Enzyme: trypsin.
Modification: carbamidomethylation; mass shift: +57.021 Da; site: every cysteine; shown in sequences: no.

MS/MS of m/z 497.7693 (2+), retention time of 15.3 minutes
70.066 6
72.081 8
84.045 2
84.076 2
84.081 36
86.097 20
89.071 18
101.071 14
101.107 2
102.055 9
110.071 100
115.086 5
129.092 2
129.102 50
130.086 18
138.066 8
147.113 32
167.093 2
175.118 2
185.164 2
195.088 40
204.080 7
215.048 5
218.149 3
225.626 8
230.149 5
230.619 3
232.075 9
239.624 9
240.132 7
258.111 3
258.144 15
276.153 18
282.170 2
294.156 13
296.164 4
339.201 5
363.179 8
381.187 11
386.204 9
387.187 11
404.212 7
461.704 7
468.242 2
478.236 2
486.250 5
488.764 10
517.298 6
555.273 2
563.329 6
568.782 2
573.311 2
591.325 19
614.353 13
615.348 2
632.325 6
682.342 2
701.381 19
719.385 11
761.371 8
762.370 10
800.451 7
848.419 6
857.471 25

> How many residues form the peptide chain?
Residue count: 9.

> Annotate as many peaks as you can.
y1 +K (147.113), y2 +E (276.153), y3 +Q (404.212), y4 +I (517.298), y5 +P (614.353), y6 +S (701.381), y7 +V (800.451), y8 +G (857.471), b2 +HG (195.088), b3 +V (294.156), b4 +S (381.187), b5 +P (478.236), b5++ (239.624), b6 +I (591.325), b6++ (296.164), b7 +Q (719.385), b8 +E (848.419), y1-H2O (129.102), y1-NH3 (130.086), y2-H2O (258.144), y3-H2O (386.204), y3-NH3 (387.187), b4-H2O (363.179), b5-H2O++ (230.619), b6-H2O (573.311), a2 (167.093), a6 (563.329), precursor-H2O++ (488.764), internal QE (258.111), internal PIQ (339.201), internal PIQE (468.242), P immonium (70.066), V immonium (72.081), E-H2O immonium (84.045), K-NH3 immonium (84.081), L/I immonium (86.097), Q immonium (101.071), K immonium (101.107), E immonium (102.055), H immonium (110.071)

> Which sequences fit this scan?
1. HGVSPIQEK, probability 99%

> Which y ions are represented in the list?
y1, y2, y3, y4, y5, y6, y7 and y8.

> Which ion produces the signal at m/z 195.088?
mz=195.088; ion=b2; description=the first 2 residues (HG), charge 1+